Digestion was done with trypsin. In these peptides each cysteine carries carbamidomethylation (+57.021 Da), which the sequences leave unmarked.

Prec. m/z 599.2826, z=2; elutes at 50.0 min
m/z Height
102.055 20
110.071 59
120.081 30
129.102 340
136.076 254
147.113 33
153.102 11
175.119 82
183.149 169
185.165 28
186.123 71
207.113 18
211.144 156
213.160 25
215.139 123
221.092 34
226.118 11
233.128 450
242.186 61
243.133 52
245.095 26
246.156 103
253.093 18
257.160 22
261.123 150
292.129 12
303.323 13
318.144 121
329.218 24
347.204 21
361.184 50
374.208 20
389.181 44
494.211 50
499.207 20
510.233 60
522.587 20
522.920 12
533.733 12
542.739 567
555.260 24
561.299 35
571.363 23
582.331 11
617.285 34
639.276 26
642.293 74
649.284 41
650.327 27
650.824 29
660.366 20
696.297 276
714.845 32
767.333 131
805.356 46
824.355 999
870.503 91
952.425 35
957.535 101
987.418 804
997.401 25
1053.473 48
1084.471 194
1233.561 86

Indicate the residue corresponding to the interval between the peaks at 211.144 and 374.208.
A residue mass of 163.063, that of tyrosine (Y), matches the observed gap of 163.064.

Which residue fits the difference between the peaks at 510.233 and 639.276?
They sit 129.043 apart, and that matches glutamate (E) (residue mass 129.043).

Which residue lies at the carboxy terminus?
It is arginine (R).

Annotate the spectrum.
175.119 = y1+; 347.204 = y3+; 510.233 = y4+; 639.276 = y5+; 696.297 = y6+; 767.333 = y7+; 824.355 = y8+; 987.418 = y9+; 494.211 = y9++; 1084.471 = y10+; 542.739 = y10++; 211.144 = b2+; 374.208 = b3+; 533.733 = y10-H2O++; 183.149 = a2+; 221.092 = int YG; 233.128 = int PY-CO; 261.123 = int PY; 292.129 = int YGA; 318.144 = int PYG; 389.181 = int PYGA; 102.055 = imm E; 136.076 = imm Y

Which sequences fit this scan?
IPYGAGEM(diox)ATR
Certainty: good, 90%
Other candidates: -

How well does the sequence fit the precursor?
The error is +0.9 ppm, given a calculated m/z of 599.2821.

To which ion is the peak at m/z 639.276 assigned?
The ion at m/z 639.276 is y5+, corresponding to the last 5 residues (EMATR), charge 1+.

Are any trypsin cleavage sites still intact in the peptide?
Missed sites: 0.